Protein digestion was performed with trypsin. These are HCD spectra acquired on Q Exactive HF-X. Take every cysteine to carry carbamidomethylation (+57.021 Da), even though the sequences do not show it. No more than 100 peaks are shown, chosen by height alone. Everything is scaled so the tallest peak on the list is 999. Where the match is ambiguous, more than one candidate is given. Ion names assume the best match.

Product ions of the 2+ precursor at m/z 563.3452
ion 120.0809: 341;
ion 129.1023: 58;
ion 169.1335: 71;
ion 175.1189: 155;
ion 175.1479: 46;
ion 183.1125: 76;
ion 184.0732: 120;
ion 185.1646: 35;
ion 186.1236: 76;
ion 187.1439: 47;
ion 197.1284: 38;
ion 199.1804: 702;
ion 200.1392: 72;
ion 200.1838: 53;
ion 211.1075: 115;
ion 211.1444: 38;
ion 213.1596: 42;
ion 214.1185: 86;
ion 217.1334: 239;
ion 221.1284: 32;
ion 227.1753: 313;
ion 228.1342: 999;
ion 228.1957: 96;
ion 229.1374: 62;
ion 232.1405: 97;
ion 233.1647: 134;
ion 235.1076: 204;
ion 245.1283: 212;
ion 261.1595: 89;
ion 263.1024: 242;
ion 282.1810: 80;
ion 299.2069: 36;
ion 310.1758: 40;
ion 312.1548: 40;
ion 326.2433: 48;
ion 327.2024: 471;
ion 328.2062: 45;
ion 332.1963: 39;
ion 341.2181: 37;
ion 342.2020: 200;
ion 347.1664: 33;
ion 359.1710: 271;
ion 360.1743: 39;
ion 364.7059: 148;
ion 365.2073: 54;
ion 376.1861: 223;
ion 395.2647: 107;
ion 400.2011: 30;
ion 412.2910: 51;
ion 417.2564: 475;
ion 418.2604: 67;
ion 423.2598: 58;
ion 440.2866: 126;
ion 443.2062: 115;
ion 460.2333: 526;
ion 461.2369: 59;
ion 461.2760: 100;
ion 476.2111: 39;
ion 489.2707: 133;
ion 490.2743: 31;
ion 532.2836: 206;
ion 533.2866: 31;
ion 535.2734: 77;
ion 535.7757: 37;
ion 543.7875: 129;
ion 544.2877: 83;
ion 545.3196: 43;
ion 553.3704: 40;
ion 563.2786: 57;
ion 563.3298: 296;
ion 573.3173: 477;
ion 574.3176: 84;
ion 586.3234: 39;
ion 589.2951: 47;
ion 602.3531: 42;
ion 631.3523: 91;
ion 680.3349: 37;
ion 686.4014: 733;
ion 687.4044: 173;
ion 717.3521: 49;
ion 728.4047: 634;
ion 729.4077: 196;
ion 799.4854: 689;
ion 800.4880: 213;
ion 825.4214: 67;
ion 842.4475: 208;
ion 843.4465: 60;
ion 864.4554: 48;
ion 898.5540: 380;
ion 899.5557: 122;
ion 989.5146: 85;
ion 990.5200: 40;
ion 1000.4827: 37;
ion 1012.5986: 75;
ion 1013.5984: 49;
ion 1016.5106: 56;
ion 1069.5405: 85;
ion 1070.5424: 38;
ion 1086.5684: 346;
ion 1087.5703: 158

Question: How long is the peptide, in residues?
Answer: 10 amino acid residues.

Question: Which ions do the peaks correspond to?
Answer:
ion	m/z
y1+	175.1189
a2+	200.1392
b2-NH3+	211.1075
b2+	228.1342
b2+ isotope	229.1374
y2+	232.1405
a3+	299.2069
b3-NH3+	310.1758
VLL internal	326.2433
b3+	327.2024
b3+ isotope	328.2062
a4+	412.2910
b4-NH3+	423.2598
b4+	440.2866
y4-NH3+	443.2062
y4+	460.2333
y4+ isotope	461.2369
b5+	553.3704
y5+	573.3173
y5+ isotope	574.3176
y6+	686.4014
y6+ isotope	687.4044
y7+	799.4854
y7+ isotope	800.4880
y8+	898.5540
y8+ isotope	899.5557
y9+	1012.5986
y9+ isotope	1013.5984

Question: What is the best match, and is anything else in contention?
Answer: INVLLLPMGR
Match confidence: 99%

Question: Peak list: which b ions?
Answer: b2, b3, b4 and b5.

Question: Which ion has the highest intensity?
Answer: The signal at m/z 228.1342 corresponds to b2+, namely the first 2 residues (IN), charge 1+.